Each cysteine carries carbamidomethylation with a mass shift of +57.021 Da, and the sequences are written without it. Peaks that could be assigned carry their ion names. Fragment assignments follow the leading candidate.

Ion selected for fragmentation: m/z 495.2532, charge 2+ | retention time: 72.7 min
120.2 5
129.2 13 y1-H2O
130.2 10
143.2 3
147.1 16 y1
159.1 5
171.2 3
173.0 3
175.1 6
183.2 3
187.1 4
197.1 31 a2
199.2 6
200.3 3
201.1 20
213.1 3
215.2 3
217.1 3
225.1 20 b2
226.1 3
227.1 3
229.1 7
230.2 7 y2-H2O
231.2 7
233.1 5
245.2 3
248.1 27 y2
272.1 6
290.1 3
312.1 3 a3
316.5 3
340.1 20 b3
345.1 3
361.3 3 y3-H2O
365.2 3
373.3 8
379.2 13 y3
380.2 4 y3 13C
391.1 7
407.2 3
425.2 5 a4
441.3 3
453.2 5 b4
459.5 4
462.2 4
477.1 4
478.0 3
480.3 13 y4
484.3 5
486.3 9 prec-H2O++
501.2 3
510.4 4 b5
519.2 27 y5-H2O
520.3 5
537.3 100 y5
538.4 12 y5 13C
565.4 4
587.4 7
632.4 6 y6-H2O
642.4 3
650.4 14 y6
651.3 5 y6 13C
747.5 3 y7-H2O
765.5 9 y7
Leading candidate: [-17.0265]-QLDLGTMTK
Conf.: confident
Modified residues: cyclisation to pyroglutamate on the N-terminus
Monoisotopic mass: 988.4899 Da
Error: +1.9 ppm
Intensity explained: 66%
Cleavages seen: 7 of 8
Residues whose order the peaks leave open: Q1-L2

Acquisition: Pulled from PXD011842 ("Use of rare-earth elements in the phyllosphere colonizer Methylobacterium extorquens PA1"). The origin of the sample is Methylorubrum extorquens PA1. The sample: strain: PA1; material: bacterial cells. Proteolysis: trypsin. The measurements used Orbitrap Fusion as the mass spectrometer and HCD for fragmentation. Fragment masses are of low resolution, good to about 0.5 m/z.